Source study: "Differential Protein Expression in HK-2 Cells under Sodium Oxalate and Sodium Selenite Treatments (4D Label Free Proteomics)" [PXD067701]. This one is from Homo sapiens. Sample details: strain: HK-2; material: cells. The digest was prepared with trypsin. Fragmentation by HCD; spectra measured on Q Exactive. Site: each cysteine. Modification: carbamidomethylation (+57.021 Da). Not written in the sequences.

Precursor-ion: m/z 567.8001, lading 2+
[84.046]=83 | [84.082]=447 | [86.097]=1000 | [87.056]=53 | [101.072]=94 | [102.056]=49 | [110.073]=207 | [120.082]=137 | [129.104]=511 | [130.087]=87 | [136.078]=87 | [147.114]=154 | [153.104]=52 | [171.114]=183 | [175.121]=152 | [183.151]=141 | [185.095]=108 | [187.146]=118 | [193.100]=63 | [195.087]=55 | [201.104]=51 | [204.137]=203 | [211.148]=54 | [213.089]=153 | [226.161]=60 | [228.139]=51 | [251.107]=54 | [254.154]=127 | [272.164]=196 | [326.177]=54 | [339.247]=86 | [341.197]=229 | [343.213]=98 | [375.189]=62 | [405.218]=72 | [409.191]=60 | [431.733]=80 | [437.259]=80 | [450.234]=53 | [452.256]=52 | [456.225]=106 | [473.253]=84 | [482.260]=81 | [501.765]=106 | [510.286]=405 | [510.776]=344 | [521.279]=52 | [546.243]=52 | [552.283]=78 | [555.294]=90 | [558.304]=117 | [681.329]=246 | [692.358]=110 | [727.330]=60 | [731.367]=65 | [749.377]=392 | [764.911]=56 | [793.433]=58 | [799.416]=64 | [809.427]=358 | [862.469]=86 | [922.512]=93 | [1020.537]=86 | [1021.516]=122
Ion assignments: 84.046 = imm E-18, 84.082 = imm K-17, 86.097 = imm L/I, 102.056 = imm E, 136.078 = imm Y, 175.121 = y1, 185.095 = a2, 213.089 = b2, 326.177 = b3, 405.218 = y6^2, 437.259 = y3, 510.286 = y8^2, 552.283 = y4, 681.329 = y5, 809.427 = y6, 922.512 = y7
Top candidate: DPIKEDVYR - confident, 99%
Mods: none | Elemental formula: C50H79N13O17 | Calculated mass: 1133.5717 Da | Matched intensity: 39% | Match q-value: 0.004 | Source protein: Palmitoyl-protein thioesterase 1 (PPT1, P50897) | Position in protein: 188-196 | Neutral mass: 1133.586 Da | Residues whose order the peaks leave open: V7-Y8